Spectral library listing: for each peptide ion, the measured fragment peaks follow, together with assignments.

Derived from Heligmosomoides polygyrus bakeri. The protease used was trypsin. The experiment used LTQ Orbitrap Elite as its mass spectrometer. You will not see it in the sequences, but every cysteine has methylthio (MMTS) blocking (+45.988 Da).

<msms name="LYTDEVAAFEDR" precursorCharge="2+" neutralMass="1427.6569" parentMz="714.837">
<mzs>110.070 120.080 129.101 136.075 141.101 147.112 160.042 169.122 171.096 175.118 189.086 197.128 199.107 201.123 213.142 217.082 227.129 229.117 235.117 237.121 245.077 249.159 265.118 277.154 290.145 293.115 328.115 334.185 344.146 346.124 353.147 358.163 360.191 362.133 378.202 380.149 394.711 399.232 406.197 417.202 419.189 427.209 445.195 459.209 493.230 498.221 506.274 509.189 511.764 514.298 516.209 520.271 538.274 551.800 558.279 566.257 580.264 590.247 594.276 604.271 615.332 618.328 622.272 637.294 649.287 651.360 668.856 692.340 696.828 703.331 705.827 708.331 721.339 750.836 774.372 784.394 788.410 805.420 807.400 857.930 875.445 906.469 918.432 936.442 1006.522 1022.516 1033.462 1039.534 1051.469 1102.589 1108.490 1134.503 1152.516 1162.497 1257.674 1297.572 1315.578</mzs>
<intensities>50 26 41 415 13 18 11 33 27 146 21 21 21 17 17 79 17 16 21 34 42 853 84 379 95 32 24 24 38 162 18 14 20 21 86 46 13 26 14 27 79 30 56 29 38 14 27 59 23 55 20 55 14 30 21 185 22 17 32 52 17 17 54 334 119 30 18 45 20 35 144 786 21 17 14 23 25 53 408 48 26 64 26 257 31 35 15 46 385 93 15 43 1000 34 19 20 105</intensities>
<label>"" "imm F" "" "imm Y" "" "" "" "" "" "y1" "int(TD-CO)" "" "" "int(EV-CO)" "" "int(TD)" "" "int(EV)" "" "" "int(DE)" "a2" "int(YT)" "b2" "y2" "" "int(TDE-H2O)" "" "int(DEV)" "int(TDE)" "" "" "b3-H2O" "" "b3" "" "" "" "" "" "y3" "" "int(TDEV)" "" "b4" "" "" "int(YTDE)" "" "" "" "" "" "" "" "y4" "" "" "a5" "" "" "" "b5" "y5" "y11-H2O^2" "" "" "" "" "b6-H2O" "precursor-H2O^2" "y6" "b6" "" "b7-H2O" "" "" "" "y7" "" "" "" "y8-H2O" "y8" "" "" "y9-H2O" "" "y9" "" "" "y10-H2O" "y10" "" "" "y11-H2O" "y11"</label>
</msms>
ID confidence: 99%

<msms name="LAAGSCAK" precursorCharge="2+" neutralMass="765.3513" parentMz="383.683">
<mzs>110.071 115.086 120.080 122.009 129.099 130.085 143.089 147.112 157.133 185.128 200.128 216.098 218.150 242.114 256.165 262.139 269.125 276.048 287.138 294.063 319.094 347.085 351.669 356.156 365.109 367.148 375.214 408.138 418.122 436.131 454.181 462.161 479.175 489.164 493.191 502.263 507.170 511.201 524.219 564.228 582.238 635.264 653.275</mzs>
<intensities>11 20 11 12 85 30 28 90 628 413 33 38 129 11 17 26 18 20 22 18 17 30 11 23 58 97 22 41 45 60 74 11 16 19 17 12 16 252 17 35 1000 26 760</intensities>
<label>"" "" "" "" "" "y1-NH3" "" "y1" "a2" "b2" "" "int(AGS)" "y2" "" "b3" "" "" "" "" "" "" "" "" "" "" "y3" "" "" "" "" "y4" "" "" "" "y5-H2O" "" "" "y5" "" "y6-H2O" "y6" "y7-H2O" "y7"</label>
</msms>
ID confidence: 99%

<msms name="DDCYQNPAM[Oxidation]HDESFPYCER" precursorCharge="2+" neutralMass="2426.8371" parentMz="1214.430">
<mzs>122.008 136.075 138.053 168.064 175.118 176.560 204.085 231.062 243.108 285.071 292.129 304.161 313.067 316.130 380.058 441.127 453.157 515.131 543.122 671.183 696.253 713.274 768.202 785.219 790.315 822.319 847.340 860.342 869.430 879.341 902.864 947.374 953.317 1058.407 1076.416 1099.390 1164.925 1173.411 1182.423 1191.439 1195.577 1205.407 1328.499 1411.547 1475.538 1579.630 1643.628 1757.681</mzs>
<intensities>19 38 17 14 75 11 23 35 29 21 36 23 16 29 179 30 50 46 90 91 40 375 45 100 100 248 68 89 29 146 31 119 37 28 143 138 40 236 1000 161 29 287 254 67 71 179 181 47</intensities>
<label>"" "imm Y" "" "" "y1" "" "" "b2" "int(QN)" "int(CY-CO)" "int(YQ)" "y2" "int(CY)" "int(PAM[Oxidation])" "b3" "int(CYQ)" "y3" "" "b4" "b5" "y5-NH3" "y5" "b6-NH3" "b6" "y13-CH4SO^2" "y13^2" "y14-CH4SO^2" "y6" "" "y14^2" "" "y7" "b8" "y8-H2O" "y8" "y17^2" "" "b10-CH4SO" "precursor-CH4SO^2" "y9" "" "precursor-H2O^2" "y10" "y11-CH4SO" "y11" "y13-CH4SO" "y13" "y14"</label>
</msms>
ID confidence: 99%

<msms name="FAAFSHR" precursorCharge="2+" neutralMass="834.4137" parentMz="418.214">
<mzs>110.071 115.086 120.080 136.075 143.095 147.103 156.077 175.118 177.027 181.092 191.117 204.134 219.112 273.643 290.150 295.149 300.156 309.161 312.178 344.679 382.183 399.208 409.219 445.277 529.253 544.346 546.279 590.317 600.290 617.315 655.380 671.334 688.353 813.395</mzs>
<intensities>48 21 1000 63 33 37 24 137 16 23 688 17 498 78 100 26 15 147 52 144 26 268 12 13 18 34 330 16 49 818 14 21 381 21</intensities>
<label>"imm H" "" "imm F" "" "" "" "" "y1" "" "" "a2" "" "b2" "y4^2" "b3" "y2-NH3" "y5-H2O^2" "y5^2" "y2" "y6^2" "y3-NH3" "y3" "" "" "y4-NH3" "" "y4" "" "y5-NH3" "y5" "" "" "y6" ""</label>
</msms>
ID confidence: 99%

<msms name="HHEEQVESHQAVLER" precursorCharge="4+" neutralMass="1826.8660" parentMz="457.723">
<mzs>102.054 110.071 129.093 130.065 136.075 138.066 143.115 147.112 155.084 157.097 159.078 171.094 173.110 175.119 183.108 187.074 188.590 201.117 202.588 225.100 229.119 241.084 247.131 253.112 258.119 267.109 275.125 286.140 300.122 304.162 308.135 311.094 314.675 317.141 322.132 331.139 336.132 340.149 345.189 349.191 350.821 356.821 358.170 365.199 367.201 371.822 379.199 380.673 386.160 399.141 402.835 404.169 408.850 414.516 417.247 424.164 426.734 432.519 444.606 448.962 453.449 461.743 464.191 470.255 472.231 482.202 505.216 516.312 525.772 527.759 533.212 534.778 543.242 548.730 550.239 569.292 575.802 581.270 584.312 587.353 621.267 628.343 631.312 639.829 643.259 648.305 652.306 656.788 661.270 692.302 695.346 698.389 715.412 757.390 760.335 814.408 852.472 939.502 959.397 1068.545</mzs>
<intensities>238 321 80 38 29 20 35 54 22 238 23 45 18 159 47 98 35 44 61 72 27 28 43 188 180 257 439 278 22 96 67 66 1000 150 91 349 51 17 272 178 40 74 108 126 73 113 58 25 146 60 65 114 132 54 298 53 311 51 115 254 345 64 30 275 52 33 20 231 284 59 212 362 24 35 67 26 34 26 329 408 39 874 42 203 22 43 23 42 195 19 33 42 262 45 22 222 31 49 35 21</intensities>
<label>"imm E" "imm H" "" "" "" "b2^2" "" "" "" "" "" "" "" "y1" "" "" "" "" "b3^2" "int(SH)" "int(VE)" "" "a2" "" "" "b4^2" "b2" "" "" "y2" "" "" "" "" "b5-H2O^2" "b5^2" "" "" "" "" "" "" "" "" "" "" "" "b6^2" "b3-H2O" "" "" "b3" "" "b10^3" "y3" "" "y7^2" "" "" "" "" "y8-NH3^2" "" "y8^2" "" "int(ESHQ)" "a4" "y4" "y9-H2O^2" "" "b4" "y9^2" "" "b9-NH3^2" "" "" "y10-NH3^2" "" "y10^2" "y5" "b10^2" "" "" "y11-NH3^2" "b5-H2O" "" "" "b11^2" "b5" "" "" "y6-NH3" "y6" "" "b6" "" "y7" "y8" "" "y9"</label>
</msms>
ID confidence: 99%